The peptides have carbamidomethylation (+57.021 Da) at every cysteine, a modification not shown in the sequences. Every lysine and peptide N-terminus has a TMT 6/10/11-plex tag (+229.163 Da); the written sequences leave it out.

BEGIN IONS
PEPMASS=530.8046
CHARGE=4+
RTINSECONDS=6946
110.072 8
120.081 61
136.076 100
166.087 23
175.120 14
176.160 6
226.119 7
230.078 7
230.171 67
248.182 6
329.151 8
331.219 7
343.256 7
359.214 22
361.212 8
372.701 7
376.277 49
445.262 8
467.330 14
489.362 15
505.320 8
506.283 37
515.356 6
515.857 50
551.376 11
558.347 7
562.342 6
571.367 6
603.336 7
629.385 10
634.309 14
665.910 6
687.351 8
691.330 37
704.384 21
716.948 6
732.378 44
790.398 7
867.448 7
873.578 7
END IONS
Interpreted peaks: 376.277 is y1 +K, 467.330 is y4(2+) +SLK, 515.857 is y5(2+) +P, 551.376 is y6(2+) +A, 665.910 is y8(2+) +ND, 361.212 is b1 +M, 634.309 is b4 +TGD, 691.330 is b5 +G, 790.398 is b6 +V, 230.078 is internal GDG, 230.171 is whole tag
Suggested sequence: MTGDGVNDAPSLKK
Confidence: strong
Close rivals: nothing close
Elemental formula: C83[13C]12H161N20[15N]3O28S | Theoretical neutral mass: 2119.1916 Da | Mass error: -1.1 ppm | Backbone bonds with an ion: 8 of 13 | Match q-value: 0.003 | Measured neutral mass: 2119.189 Da | Residues the ladder does not order: T2-D4, N7-D8, S11-K13

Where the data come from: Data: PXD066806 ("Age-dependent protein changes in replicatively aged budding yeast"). Sample species: Saccharomyces cerevisiae. Protease used: trypsin. Instrument: Q Exactive.